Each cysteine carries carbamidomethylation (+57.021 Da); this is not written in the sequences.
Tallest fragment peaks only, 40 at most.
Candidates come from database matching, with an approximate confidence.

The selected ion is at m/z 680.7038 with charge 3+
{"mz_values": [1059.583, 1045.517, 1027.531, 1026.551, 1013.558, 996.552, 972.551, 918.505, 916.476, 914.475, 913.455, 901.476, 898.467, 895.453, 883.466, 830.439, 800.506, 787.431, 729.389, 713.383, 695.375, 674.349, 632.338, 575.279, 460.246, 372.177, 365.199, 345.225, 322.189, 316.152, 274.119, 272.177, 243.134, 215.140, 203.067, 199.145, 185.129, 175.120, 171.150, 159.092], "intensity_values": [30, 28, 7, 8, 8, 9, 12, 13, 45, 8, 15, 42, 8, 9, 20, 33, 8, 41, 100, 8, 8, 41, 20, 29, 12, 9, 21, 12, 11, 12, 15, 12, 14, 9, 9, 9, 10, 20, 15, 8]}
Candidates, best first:
1. VVEQGTVAELLATPGSELAR (good)
Modifications: none
Elemental formula: C88H150N24O31
Error: -0.2 ppm
Cleavages seen: 8 of 19
Species: Streptomyces rimosus
Measured neutral mass: 2039.090 Da
Annotated peaks: y1 175.120, y6 632.338, y7 729.389, y7^2+ 365.199, y8 830.439, y9 901.476, b2 199.145, b7 713.383, b10 1026.551, y9-18 883.466, y10-18 996.552, b7-18 695.375, b9-18 895.453, a2 171.150, internal LA 185.129, internal EL-28 215.140, internal EL 243.134

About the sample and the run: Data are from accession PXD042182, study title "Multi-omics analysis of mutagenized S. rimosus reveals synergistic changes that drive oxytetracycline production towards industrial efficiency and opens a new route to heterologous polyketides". The analysed material came from Streptomyces rimosus subsp. rimosus. Conditions of this sample: material: cells. Peptides were generated by digestion with trypsin. The mass spectrometer used for acquisition was Q Exactive HF. Where isotope peaks gave a fragment's charge, it was converted to its singly charged m/z.